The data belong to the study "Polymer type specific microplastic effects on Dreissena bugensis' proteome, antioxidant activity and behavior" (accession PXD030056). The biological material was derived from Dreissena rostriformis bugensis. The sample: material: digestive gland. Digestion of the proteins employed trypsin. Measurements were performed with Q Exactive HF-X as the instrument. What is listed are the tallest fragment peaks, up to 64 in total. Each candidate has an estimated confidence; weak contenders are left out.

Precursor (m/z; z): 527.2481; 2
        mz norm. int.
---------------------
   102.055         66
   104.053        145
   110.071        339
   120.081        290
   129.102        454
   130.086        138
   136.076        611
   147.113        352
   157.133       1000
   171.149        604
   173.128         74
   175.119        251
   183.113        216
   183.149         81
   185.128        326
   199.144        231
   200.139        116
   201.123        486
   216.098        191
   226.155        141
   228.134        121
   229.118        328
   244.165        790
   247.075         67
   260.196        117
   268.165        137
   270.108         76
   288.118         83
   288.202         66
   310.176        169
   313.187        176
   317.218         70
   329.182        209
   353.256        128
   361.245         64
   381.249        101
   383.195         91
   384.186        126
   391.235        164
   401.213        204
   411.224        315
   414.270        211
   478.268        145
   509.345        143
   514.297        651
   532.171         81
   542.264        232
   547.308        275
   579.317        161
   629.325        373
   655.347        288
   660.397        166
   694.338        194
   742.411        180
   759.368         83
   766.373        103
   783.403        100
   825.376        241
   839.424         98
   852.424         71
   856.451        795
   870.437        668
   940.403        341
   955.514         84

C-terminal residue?
Lysine (K).

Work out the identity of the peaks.
y1 +K (147.113); y2 +P (244.165); y3 +F (391.235); y5 +ST (579.317); y6 +D (694.338); y7 +M (825.376); y8 +D (940.403); b2 +ID (229.118); y1-H2O (129.102); y1-NH3 (130.086); y2-H2O (226.155); a2 (201.123); immonium M (104.053); immonium F (120.081)

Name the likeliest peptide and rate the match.
1. IDMDSTFPK (99%)